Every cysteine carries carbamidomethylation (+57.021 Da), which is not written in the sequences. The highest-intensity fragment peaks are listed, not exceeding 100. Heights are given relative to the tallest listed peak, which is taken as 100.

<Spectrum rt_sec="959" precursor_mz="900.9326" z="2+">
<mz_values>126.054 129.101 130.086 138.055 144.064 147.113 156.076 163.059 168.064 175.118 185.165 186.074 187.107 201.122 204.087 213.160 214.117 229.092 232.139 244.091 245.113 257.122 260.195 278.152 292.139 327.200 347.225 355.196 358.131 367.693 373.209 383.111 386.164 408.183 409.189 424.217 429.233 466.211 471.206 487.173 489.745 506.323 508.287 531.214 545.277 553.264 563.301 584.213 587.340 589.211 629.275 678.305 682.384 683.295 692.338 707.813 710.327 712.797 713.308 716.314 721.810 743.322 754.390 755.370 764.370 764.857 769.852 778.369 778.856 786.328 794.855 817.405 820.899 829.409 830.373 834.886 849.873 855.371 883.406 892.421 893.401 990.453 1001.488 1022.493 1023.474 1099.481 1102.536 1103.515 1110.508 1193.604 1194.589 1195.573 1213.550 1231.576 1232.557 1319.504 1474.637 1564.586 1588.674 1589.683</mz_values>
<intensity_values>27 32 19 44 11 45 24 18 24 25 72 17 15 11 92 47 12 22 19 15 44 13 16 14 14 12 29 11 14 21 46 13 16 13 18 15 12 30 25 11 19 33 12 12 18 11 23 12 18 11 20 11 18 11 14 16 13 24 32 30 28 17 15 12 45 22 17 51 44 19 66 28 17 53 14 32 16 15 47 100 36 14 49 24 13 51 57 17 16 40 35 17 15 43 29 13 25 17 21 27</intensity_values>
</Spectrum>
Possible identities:
* IVNNEETTAHESESLK - 0.99
PTMs: none | Calculated mass: 1799.8537 Da | Mass error: -1.7 ppm | Precursor neutral mass: 1799.851 Da | Order not shown by the fragments: I1-V2, N4-E5, T8-A9, S12-E13
Peak labels: 147.113 = y1, 260.195 = y2, 347.225 = y3, 563.301 = y5, 692.338 = y6, 829.409 = y7, 1001.488 = y9, 1102.536 = y10, 1231.576 = y11, 1474.637 = y13, 794.855 = y14²⁺, 213.160 = b2, 327.200 = b3, 129.101 = y1-H2O, 130.086 = y1-NH3, 1213.550 = y11-H2O, 424.217 = b4-NH3, 553.264 = b5-NH3, 883.406 = b8-H2O, 185.165 = a2, 892.421 = prec-NH3²⁺, 358.131 = int(NNE), 487.173 = int(NNEE)

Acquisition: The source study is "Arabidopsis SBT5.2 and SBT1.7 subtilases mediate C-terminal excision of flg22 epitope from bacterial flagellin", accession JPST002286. Experimental condition: organism: Arabidopsis thaliana; strain: Columbia; material: leaf apoplastic fluid; genotype: wild type; extract: Lys-C/trypsin digest. Proteins were cut into peptides with trypsin. The fragmentation method was HCD, and the measurements were made on Q Exactive.